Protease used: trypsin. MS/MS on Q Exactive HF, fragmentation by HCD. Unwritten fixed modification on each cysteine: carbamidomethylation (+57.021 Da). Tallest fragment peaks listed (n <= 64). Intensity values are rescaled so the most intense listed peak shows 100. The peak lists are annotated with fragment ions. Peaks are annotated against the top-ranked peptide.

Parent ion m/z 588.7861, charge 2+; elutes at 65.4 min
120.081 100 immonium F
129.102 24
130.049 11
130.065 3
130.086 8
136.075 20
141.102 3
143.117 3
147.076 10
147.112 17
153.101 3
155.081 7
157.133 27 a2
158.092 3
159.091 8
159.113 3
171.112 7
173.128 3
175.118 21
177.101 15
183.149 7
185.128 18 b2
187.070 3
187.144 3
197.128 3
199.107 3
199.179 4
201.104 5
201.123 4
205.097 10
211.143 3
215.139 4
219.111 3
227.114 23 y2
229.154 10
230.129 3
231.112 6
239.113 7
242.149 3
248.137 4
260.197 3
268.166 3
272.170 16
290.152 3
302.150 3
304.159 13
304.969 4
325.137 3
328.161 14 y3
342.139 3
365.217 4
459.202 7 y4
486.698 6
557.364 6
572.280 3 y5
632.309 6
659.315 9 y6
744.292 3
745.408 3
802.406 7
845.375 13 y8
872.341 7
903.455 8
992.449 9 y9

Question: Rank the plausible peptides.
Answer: LAFGESLMTHA, probability 99%

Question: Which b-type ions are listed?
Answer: b2.